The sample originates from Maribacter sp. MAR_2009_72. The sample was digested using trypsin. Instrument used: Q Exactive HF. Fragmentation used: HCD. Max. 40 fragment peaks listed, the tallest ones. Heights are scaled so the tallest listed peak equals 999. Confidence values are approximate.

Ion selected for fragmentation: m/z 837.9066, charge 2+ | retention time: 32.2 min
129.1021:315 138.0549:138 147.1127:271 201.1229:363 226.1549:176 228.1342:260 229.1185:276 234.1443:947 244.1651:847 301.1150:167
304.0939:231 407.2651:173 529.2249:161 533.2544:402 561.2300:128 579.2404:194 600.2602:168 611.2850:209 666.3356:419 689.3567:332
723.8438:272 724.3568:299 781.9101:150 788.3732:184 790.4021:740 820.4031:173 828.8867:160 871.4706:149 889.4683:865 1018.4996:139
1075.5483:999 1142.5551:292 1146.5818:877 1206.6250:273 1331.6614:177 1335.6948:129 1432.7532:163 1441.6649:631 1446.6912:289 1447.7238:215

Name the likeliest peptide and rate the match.
#1 VEDGQAWVTRPSDSK [confident, 99%]

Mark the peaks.
129.1021 -> y1-H2O; 147.1127 -> y1; 201.1229 -> a2; 229.1185 -> b2; 234.1443 -> y2; 301.1150 -> int DGQ; 529.2249 -> b5; 533.2544 -> y5; 600.2602 -> b6; 666.3356 -> y12²⁺; 689.3567 -> y6; 723.8438 -> y13²⁺; 788.3732 -> y14²⁺; 790.4021 -> y7; 871.4706 -> y8-H2O; 889.4683 -> y8; 1075.5483 -> y9; 1142.5551 -> b10; 1146.5818 -> y10; 1331.6614 -> y12; 1441.6649 -> b13; 1446.6912 -> y13

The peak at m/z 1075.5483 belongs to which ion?
m/z 1075.5483 is due to y9, that is, the last 9 residues (WVTRPSDSK), charge 1+.

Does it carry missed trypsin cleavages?
None present.